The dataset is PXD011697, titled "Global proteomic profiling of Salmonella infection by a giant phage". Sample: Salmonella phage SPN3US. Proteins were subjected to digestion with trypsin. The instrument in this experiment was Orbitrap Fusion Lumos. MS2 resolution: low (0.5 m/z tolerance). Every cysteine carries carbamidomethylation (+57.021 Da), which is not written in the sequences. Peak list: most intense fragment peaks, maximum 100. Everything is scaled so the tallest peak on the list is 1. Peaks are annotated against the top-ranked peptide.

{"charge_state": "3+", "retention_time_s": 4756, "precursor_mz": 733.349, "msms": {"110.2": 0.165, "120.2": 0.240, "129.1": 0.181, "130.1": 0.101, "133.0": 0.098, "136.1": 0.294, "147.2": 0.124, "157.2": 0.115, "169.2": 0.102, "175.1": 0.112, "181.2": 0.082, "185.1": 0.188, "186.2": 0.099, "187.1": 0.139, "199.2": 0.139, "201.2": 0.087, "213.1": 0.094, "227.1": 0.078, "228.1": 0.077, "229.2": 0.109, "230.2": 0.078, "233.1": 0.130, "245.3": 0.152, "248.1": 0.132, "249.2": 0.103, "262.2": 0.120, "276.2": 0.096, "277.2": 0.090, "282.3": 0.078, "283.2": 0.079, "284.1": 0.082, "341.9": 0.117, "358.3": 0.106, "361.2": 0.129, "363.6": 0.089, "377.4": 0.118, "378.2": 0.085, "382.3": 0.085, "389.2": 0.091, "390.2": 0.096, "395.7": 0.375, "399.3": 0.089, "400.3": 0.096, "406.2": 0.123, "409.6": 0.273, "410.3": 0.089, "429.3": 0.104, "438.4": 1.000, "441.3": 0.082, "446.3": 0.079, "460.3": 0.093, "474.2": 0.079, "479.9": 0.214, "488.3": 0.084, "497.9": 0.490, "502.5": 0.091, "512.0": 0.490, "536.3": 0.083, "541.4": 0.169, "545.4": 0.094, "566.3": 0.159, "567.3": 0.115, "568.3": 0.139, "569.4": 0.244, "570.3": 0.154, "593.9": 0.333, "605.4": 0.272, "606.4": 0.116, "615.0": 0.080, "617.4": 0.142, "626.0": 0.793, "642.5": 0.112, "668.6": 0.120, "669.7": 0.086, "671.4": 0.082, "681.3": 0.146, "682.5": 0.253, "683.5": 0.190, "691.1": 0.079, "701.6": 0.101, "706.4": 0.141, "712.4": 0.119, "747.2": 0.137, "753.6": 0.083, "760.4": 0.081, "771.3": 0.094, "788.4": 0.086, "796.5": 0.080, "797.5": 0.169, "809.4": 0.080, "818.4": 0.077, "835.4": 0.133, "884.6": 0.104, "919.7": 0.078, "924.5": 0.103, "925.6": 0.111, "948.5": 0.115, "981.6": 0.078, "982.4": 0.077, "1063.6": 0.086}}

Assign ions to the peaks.
147.2 [y1], 248.1 [y2], 361.2 [y3], 605.4 [y5], 706.4 [y6], 835.4 [y7], 948.5 [y8], 1063.6 [y9], 691.1 [y12 2+], 566.3 [b4], 681.3 [b5], 438.4 [b7 2+], 512.0 [b8 2+], 568.3 [b9 2+], 626.0 [b10 2+], 747.2 [b12 2+], 797.5 [b13 2+], 919.7 [b15 2+], 276.2 [a2], 129.1 [a1 or y1-H2O], 110.2 [Imm-H], 120.2 [Imm-F], 606.4 [y5 isotope]

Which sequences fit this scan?
RFM(+15.99)DDHGFLDIETPM(+15.99)LTK (0.99)

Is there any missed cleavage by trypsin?
Number missed: 1, directly after R1.

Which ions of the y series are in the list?
y1, y2, y3, y5, y6, y7, y8, y9 and y12.

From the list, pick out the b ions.
b4, b5, b7, b8, b9, b10, b12, b13 and b15.

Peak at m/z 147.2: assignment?
For m/z 147.2, the assignment is y1: the last residue (K), charge 1+.